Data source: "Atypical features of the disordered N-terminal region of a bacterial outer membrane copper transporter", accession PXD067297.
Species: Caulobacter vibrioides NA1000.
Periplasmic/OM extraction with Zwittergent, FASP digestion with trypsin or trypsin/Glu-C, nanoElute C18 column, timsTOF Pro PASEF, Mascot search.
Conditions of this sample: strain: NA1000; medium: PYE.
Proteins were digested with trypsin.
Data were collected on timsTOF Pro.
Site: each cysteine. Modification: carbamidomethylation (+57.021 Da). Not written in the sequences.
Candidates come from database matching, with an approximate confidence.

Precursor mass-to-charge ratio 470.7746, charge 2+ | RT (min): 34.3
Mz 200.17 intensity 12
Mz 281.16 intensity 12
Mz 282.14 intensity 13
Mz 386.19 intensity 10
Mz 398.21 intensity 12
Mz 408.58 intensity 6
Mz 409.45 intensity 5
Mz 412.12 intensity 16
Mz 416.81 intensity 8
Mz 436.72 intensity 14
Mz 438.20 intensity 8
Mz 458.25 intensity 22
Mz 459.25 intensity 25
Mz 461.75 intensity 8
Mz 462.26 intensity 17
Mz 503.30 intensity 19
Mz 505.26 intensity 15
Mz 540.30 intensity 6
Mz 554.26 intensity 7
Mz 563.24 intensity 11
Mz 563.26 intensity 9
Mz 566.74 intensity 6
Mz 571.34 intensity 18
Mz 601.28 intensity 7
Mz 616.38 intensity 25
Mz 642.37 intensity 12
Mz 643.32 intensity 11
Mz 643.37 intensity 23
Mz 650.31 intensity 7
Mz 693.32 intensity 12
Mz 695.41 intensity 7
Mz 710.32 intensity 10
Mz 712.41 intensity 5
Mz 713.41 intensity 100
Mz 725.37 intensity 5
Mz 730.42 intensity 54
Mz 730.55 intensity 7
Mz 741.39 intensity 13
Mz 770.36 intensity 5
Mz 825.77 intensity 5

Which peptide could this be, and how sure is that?
QVAALPWR (0.98)

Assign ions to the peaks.
b3-H2O	281.16
b3-NH3	282.14
y3	458.25
prec-NH3++	462.26
y4	571.34
y5	642.37
y6	713.41